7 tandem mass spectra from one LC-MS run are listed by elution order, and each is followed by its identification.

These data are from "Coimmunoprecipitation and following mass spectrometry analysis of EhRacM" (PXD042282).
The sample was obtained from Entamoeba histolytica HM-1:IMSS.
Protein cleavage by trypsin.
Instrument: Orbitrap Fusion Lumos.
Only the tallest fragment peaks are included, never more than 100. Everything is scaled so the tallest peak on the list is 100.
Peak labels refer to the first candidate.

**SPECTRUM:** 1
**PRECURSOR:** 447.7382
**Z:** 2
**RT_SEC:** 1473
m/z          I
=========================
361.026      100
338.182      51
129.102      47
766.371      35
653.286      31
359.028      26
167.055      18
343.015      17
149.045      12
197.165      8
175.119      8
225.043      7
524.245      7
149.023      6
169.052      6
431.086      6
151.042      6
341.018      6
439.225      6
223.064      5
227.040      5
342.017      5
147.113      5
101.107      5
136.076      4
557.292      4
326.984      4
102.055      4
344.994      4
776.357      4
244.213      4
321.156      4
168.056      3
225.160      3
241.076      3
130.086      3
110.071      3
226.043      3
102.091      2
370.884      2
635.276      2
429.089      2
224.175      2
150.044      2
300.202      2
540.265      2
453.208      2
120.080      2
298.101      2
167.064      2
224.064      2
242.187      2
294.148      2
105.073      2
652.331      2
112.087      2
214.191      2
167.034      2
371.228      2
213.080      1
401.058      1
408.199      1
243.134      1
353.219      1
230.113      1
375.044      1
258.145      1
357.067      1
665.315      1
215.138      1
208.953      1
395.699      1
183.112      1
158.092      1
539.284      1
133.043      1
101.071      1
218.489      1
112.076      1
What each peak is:
- y2, 338.182
- y6, 766.371
- y5, 653.286
- y1, 175.119
- y4, 524.245
- p-NH3++, 439.225
- a1, 101.107
- Imm-Y, 136.076
- b5, 557.292
- Imm-E, 102.055
- y2-NH3, 321.156
- b2-NH3, 225.160
- y5-H2O, 635.276
- b2-H2O, 224.175
- b5-NH3, 540.265
- y3, 453.208
- b2, 242.187
- Imm-R-NH3, 112.087
- a2, 214.191
- b3, 371.228
- b3-H2O, 353.219
- y1-NH3, 158.092
- b5-H2O, 539.284
Proposed sequence: KLEADYR 0.99
Mass error: +1.3 ppm
From protein: F-BAR domain-containing protein (EHI_105210, C4M126)
Protein positions: 182-188
Taxon: Entamoeba histolytica

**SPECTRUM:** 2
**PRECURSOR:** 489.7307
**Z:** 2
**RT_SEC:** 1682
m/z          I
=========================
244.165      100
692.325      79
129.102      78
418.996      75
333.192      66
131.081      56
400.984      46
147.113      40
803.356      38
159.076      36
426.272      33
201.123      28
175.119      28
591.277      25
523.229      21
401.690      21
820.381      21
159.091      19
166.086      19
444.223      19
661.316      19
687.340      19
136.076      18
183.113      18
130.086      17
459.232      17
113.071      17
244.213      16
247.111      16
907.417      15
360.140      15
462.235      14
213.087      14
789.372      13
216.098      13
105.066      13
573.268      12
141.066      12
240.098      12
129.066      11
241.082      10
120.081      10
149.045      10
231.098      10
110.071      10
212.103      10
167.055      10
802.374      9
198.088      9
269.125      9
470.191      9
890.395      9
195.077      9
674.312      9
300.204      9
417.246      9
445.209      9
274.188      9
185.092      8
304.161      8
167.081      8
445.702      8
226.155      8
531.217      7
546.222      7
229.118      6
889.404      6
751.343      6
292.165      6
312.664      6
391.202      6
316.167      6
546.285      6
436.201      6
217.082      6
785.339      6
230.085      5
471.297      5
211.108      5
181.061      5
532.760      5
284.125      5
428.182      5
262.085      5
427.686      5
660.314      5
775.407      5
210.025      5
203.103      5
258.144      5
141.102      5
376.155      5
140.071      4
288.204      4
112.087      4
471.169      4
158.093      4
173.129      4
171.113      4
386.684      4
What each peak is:
- y5, 692.325
- y1-H2O, 129.102
- y2, 333.192
- a2, 131.081
- y1, 147.113
- y6-NH3, 803.356
- b2, 159.076
- y4, 591.277
- y6-H2O++, 401.690
- y6, 820.381
- Imm-W, 159.091
- y3-H2O, 444.223
- y1-NH3, 130.086
- y7, 907.417
- int(TEE), 360.140
- y3, 462.235
- y4-H2O, 573.268
- b2-H2O, 141.066
- y6-H2O, 802.374
- b3-H2O, 269.125
- y7-NH3, 890.395
- y5-H2O, 674.312
- y3-NH3, 445.209
- y7-NH3++, 445.702
- int(TEEW), 546.222
- y7-H2O, 889.404
- y2-NH3, 316.167
Proposed sequence: ASQTEEWK 0.99
Mass error: +1.5 ppm
From protein: Uncharacterized protein (EHI_068650, C4LU55)
Protein positions: 246-253
Taxon: Entamoeba histolytica

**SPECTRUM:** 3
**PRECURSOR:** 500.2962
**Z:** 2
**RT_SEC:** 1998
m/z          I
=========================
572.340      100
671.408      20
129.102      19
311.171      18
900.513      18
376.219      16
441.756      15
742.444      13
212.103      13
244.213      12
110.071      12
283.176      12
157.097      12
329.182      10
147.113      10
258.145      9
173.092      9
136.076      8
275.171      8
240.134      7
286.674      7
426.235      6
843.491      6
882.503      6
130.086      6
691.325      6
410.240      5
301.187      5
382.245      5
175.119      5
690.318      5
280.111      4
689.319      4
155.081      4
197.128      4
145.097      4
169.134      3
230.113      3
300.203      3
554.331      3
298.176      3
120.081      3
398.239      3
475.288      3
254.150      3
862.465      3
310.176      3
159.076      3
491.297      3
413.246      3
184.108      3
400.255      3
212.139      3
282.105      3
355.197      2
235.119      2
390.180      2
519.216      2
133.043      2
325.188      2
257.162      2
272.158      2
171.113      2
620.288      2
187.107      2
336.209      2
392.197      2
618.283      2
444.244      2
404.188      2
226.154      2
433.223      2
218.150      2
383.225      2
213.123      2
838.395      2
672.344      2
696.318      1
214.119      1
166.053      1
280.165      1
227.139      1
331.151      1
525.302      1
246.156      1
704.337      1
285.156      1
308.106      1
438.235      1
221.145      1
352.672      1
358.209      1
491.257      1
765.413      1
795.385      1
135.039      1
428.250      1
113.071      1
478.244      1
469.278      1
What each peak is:
- y6, 572.340
- y7, 671.408
- a2, 129.102
- b4-H2O, 311.171
- y10, 900.513
- y4, 376.219
- y10-H2O++, 441.756
- y8, 742.444
- int(GTA-H2O), 212.103
- b2, 157.097
- b4, 329.182
- y1, 147.113
- b3, 258.145
- int(TA), 173.092
- y3, 275.171
- b3-H2O, 240.134
- y6++, 286.674
- int(PVTGA), 426.235
- y9, 843.491
- y10-H2O, 882.503
- y1-NH3, 130.086
- b5-H2O, 410.240
- a4, 301.187
- int(TA-H2O), 155.081
- int(VP), 197.128
- int(TA-CO), 145.097
- int(VP-CO), 169.134
- int(GTA), 230.113
- y6-H2O, 554.331
- int(PVT), 298.176
- y5, 475.288
- int(TAV-H2O), 254.150
- int(GT), 159.076
- y9-H2O++, 413.246
- a5, 400.255
- int(PVTG), 355.197
- y3-H2O, 257.162
- int(TAV), 272.158
- int(AV), 171.113
- y7++, 336.209
- y2, 218.150
- int(PVT-H2O), 280.165
- b6, 525.302
- y4-H2O, 358.209
- b5, 428.250
Proposed sequence: VGTAVPVTGAK 0.99
Mass error: +1.8 ppm
From protein: Filamin 2, putative (EHI_104630, C4LZ72)
Protein positions: 380-390
Taxon: Entamoeba histolytica

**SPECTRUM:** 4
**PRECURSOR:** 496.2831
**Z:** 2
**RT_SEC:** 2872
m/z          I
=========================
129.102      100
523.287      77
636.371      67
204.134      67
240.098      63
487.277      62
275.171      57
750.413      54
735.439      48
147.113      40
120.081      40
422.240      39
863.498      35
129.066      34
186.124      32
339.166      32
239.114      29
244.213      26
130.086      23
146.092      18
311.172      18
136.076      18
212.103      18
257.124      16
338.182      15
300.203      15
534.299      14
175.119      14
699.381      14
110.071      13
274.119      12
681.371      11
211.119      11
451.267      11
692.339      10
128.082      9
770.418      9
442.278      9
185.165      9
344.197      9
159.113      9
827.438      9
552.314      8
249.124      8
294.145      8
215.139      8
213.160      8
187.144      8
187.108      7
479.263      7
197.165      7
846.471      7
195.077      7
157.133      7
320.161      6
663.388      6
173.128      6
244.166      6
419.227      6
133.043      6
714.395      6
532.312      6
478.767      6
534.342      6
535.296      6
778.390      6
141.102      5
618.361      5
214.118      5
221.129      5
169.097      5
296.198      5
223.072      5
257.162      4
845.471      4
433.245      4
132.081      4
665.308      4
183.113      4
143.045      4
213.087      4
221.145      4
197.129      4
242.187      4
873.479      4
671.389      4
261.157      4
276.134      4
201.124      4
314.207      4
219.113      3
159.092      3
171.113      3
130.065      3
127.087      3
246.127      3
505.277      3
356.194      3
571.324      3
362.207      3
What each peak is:
- y1-H2O, 129.102
- y5, 523.287
- y6, 636.371
- y2, 204.134
- b2-NH3, 240.098
- p-H2O++, 487.277
- y3, 275.171
- y7, 735.439
- y1, 147.113
- Imm-F, 120.081
- y4, 422.240
- y8, 863.498
- int(AG), 129.066
- y2-H2O, 186.124
- b3-NH3, 339.166
- b2-H2O, 239.114
- y1-NH3, 130.086
- b2, 257.124
- b3-H2O, 338.182
- b6-H2O, 699.381
- b4-H2O, 451.267
- b7-H2O, 770.418
- int(VL-CO), 185.165
- int(LTF-H2O), 344.197
- b8-H2O, 827.438
- b5-H2O, 552.314
- int(TF), 249.124
- int(LT), 215.139
- int(VL), 213.160
- int(LT-CO), 187.144
- y2-NH3, 187.108
- y8-NH3, 846.471
- int(TFA), 320.161
- y6-H2O, 618.361
- int(TF-CO), 221.129
- int(VLT-H2O), 296.198
- y3-H2O, 257.162
- int(LTFA), 433.245
- int(LT-H2O), 197.129
- int(FAG), 276.134
- int(VLT), 314.207
- int(FA), 219.113
- y5-H2O, 505.277
- b3, 356.194
- int(LTF), 362.207
Proposed sequence: QQVLTFAGK 0.99
Mass error: +1.8 ppm
From protein: Adapter-related protein complex 3 (AP-3) subunit, putative (EHI_083430, B1N424)
Protein positions: 513-521
Taxon: Entamoeba histolytica

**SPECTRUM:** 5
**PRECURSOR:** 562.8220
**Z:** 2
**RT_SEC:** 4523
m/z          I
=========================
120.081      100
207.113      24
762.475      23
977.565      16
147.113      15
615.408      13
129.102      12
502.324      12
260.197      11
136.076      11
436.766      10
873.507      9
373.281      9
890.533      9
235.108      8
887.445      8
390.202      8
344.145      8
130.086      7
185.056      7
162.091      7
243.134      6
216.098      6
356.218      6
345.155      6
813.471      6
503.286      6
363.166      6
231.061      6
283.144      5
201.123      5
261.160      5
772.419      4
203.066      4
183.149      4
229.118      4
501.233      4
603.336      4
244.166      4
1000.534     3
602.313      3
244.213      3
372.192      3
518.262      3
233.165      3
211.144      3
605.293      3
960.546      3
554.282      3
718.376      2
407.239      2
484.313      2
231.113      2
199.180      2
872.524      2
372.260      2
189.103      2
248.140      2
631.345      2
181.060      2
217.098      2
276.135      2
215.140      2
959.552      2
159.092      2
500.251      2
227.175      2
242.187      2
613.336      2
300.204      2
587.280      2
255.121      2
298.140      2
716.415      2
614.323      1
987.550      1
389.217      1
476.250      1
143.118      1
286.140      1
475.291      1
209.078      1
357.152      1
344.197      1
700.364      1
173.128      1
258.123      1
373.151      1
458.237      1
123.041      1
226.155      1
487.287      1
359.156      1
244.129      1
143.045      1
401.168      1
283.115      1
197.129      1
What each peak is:
- Imm-F, 120.081
- a2, 207.113
- y6, 762.475
- y8, 977.565
- y1, 147.113
- y5, 615.408
- y1-H2O, 129.102
- y4, 502.324
- y2, 260.197
- y7-H2O++, 436.766
- y7-NH3, 873.507
- y3, 373.281
- y7, 890.533
- b2, 235.108
- int(FIE), 390.202
- y1-NH3, 130.086
- int(IE), 243.134
- int(SQ), 216.098
- int(IEL), 356.218
- b3-H2O, 345.155
- int(FIEL), 503.286
- b3, 363.166
- int(FI), 261.160
- int(FIE-H2O), 372.192
- int(QFIE), 518.262
- int(FI-CO), 233.165
- y8-NH3, 960.546
- y4-H2O, 484.313
- int(LL-CO), 199.180
- y7-H2O, 872.524
- int(QF-CO), 248.140
- b2-H2O, 217.098
- int(QF), 276.135
- int(IE-CO), 215.140
- y8-H2O, 959.552
- int(LL), 227.175
- y2-H2O, 242.187
- int(QFI), 389.217
- int(SQFI), 476.250
Proposed sequence: FSQFIELLK 0.99
Mass error: +1.5 ppm

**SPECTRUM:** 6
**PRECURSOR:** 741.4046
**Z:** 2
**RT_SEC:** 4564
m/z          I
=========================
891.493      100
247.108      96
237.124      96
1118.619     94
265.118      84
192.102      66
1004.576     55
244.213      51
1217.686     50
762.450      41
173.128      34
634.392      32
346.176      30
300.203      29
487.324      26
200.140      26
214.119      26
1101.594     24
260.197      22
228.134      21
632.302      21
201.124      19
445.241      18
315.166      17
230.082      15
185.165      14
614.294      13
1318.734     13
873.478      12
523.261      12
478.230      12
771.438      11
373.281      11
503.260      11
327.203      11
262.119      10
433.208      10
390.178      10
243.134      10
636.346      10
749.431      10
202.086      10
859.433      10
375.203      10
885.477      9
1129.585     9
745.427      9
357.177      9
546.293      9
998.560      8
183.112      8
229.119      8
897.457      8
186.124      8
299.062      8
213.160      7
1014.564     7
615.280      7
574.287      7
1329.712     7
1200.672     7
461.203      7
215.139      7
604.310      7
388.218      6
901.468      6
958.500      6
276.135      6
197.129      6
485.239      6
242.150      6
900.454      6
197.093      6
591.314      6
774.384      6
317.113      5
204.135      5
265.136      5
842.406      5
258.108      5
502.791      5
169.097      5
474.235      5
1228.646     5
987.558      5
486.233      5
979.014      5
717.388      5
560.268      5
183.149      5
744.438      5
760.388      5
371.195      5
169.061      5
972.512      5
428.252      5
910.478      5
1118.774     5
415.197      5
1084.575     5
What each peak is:
- y7, 891.493
- b2-H2O, 247.108
- a2, 237.124
- y9, 1118.619
- b2, 265.118
- y8, 1004.576
- y10, 1217.686
- y6, 762.450
- int(TV-CO), 173.128
- y5, 634.392
- b3-H2O, 346.176
- y4, 487.324
- int(NL-CO), 200.140
- int(VN), 214.119
- y9-NH3, 1101.594
- y2, 260.197
- int(NL), 228.134
- int(TV), 201.124
- int(TVN), 315.166
- y11, 1318.734
- y7-H2O, 873.478
- b4, 478.230
- y3, 373.281
- int(QFNL), 503.260
- int(VNL), 327.203
- int(FN), 262.119
- int(QFN), 390.178
- int(LE), 243.134
- int(FNL), 375.203
- y6-NH3, 745.427
- int(NLE), 357.177
- int(TV-H2O), 183.112
- int(VN-CO), 186.124
- b5-NH3, 574.287
- y10-NH3, 1200.672
- b4-NH3, 461.203
- int(LE-CO), 215.139
- int(QF), 276.135
- int(NLEQ), 485.239
- b5, 591.314
- int(EQ), 258.108
- y8++, 502.791
- y8-NH3, 987.558
- int(LEQ), 371.195
- int(TVNL), 428.252
Proposed sequence: YTVNLEQFNLIK 0.99
Mass error: +1.4 ppm
From protein: 60S ribosomal protein L27, putative (EHI_183480, C4M727)
Protein positions: 85-96
Taxon: Entamoeba histolytica

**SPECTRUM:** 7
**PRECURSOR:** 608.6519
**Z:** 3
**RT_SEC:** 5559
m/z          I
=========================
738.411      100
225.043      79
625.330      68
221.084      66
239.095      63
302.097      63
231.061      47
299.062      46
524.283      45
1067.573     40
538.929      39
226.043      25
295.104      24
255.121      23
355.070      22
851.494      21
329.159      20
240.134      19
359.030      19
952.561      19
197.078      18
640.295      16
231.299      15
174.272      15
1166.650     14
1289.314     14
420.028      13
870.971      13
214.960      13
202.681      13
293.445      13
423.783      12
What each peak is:
- y6, 738.411
- y5, 625.330
- b3, 302.097
- b2, 231.061
- y4, 524.283
- y9, 1067.573
- y7, 851.494
- y8, 952.561
- b7-H2O, 640.295
- y10, 1166.650
Proposed sequence: DDAVGSLVDTIITSYVR 0.99
Mass error: +1.4 ppm